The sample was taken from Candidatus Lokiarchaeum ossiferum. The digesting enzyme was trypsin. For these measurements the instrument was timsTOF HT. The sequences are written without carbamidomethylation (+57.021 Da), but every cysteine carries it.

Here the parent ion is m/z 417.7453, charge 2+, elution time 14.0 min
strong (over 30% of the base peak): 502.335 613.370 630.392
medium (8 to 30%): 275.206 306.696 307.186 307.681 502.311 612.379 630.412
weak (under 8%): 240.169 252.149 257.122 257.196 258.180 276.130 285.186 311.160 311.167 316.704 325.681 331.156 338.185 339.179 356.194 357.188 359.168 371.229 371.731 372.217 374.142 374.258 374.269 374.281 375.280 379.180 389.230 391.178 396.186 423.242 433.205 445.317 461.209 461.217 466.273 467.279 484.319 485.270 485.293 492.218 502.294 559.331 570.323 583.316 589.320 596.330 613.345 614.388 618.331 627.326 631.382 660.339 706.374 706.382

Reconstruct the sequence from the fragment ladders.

The 2+ precursor at m/z 417.7453 corresponds to a neutral mass of 833.476 Da.

For the y series, read from the C-terminus and start from water plus a proton (19.018):
y2 275.206: +256.188 = maybe K + K
y3 374.281: +99.075 = V
y4 445.317: +71.036 = A
y5 502.335: +57.018 = G
y6 630.392: +128.057 = Q
From the final y ion to the whole peptide (MH+): 204.09 = perhaps F + G (order unknown)

Partial sequence: [204.09]QGAV[256.188].

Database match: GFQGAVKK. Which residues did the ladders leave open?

Gap 204.09 -> GF (204.090)
Gap 256.188 -> KK (256.190)
Its calculated mass is 833.476 Da, and the precursor gives 833.476.

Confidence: 99%
Fragment annotation: 257.12 = int QGA, 257.20 = y2-H2O, 258.18 = y2-NH3, 275.21 = y2, 307.19 = y6-NH3++, 356.19 = int QGAV, 374.28 = y3, 389.23 = y7++, 445.32 = y4, 461.22 = b5, 502.34 = y5, 613.37 = y6-NH3, 630.39 = y6